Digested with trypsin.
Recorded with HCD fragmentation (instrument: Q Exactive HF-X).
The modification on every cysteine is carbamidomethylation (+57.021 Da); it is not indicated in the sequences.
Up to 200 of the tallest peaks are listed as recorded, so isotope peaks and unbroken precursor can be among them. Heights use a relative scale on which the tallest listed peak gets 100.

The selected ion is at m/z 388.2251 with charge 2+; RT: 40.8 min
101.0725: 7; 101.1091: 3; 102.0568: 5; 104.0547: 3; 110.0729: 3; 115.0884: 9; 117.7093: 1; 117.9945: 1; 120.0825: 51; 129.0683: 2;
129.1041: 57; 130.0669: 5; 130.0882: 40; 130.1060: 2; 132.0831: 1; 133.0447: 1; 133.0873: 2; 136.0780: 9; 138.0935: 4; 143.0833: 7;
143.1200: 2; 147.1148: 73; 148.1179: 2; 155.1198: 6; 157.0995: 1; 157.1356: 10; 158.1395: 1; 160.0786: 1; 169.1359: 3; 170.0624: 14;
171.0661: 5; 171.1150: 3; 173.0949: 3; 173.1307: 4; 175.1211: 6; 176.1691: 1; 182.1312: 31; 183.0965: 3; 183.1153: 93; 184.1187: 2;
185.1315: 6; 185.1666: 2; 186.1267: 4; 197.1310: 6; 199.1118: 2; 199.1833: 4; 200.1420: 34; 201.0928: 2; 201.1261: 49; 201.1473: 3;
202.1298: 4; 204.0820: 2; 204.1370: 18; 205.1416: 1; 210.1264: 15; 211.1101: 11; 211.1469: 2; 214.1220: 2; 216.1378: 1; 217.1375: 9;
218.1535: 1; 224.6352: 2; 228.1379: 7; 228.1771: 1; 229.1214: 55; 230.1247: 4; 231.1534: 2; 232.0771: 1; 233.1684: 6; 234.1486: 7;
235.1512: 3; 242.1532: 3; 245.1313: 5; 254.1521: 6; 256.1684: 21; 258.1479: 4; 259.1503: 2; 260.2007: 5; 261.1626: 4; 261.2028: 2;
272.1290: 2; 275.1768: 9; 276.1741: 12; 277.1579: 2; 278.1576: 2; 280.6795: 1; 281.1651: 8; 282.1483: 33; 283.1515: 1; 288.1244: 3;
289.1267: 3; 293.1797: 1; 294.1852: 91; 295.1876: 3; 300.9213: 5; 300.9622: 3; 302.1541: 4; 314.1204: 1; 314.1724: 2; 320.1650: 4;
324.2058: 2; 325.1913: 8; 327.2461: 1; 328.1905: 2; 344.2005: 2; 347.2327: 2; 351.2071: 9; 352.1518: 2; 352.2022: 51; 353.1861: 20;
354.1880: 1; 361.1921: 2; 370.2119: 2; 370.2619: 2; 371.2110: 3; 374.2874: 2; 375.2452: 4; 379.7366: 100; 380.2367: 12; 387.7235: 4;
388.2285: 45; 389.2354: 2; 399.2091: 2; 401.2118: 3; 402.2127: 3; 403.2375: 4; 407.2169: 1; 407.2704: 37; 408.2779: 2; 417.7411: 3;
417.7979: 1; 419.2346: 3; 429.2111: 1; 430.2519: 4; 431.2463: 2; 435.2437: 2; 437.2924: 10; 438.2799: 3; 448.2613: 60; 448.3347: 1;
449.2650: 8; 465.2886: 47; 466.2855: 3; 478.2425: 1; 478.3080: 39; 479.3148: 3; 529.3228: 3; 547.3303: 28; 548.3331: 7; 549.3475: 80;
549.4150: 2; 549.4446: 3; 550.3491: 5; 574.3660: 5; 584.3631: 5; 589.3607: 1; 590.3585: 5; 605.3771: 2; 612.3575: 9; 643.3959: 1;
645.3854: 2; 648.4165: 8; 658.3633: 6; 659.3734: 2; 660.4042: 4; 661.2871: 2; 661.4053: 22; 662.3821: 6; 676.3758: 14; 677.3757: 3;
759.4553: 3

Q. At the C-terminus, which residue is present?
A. K (lysine).

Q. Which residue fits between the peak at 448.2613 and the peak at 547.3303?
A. The match is valine (V): gap 99.0690, residue mass 99.0684.

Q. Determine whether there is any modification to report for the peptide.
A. No modifications to list.

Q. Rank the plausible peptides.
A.
#1 VEVPFGK (prob. 0.99)

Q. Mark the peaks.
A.
immonium K: 101.1091
immonium E: 102.0568
immonium F: 120.0825
y1-H2O: 129.1041
y1-NH3: 130.0882
y1-H2O M+1: 130.1060
y1: 147.1148
y1 M+1: 148.1179
y2-H2O: 186.1267
a2: 201.1261
a2 M+1: 202.1298
y2: 204.1370
y2 M+1: 205.1416
b2-H2O: 211.1101
y4++: 224.6352
b2: 229.1214
b2 M+1: 230.1247
int. PFG: 302.1541
b3: 328.1905
int. VPF: 344.2005
y3: 351.2071
precursor++: 388.2285
y4-H2O: 430.2519
y4: 448.2613
y4 M+1: 449.2650
y5: 547.3303
y5 M+1: 548.3331
y6-H2O: 658.3633
y6: 676.3758
y6 M+1: 677.3757
Probable second peptide in the scan: QVAAIFK [z=2] - b2 228.1379, y2 294.1852, b4 370.2119, y3 407.2704, y4 478.3080, y5 549.3475, y6 648.4165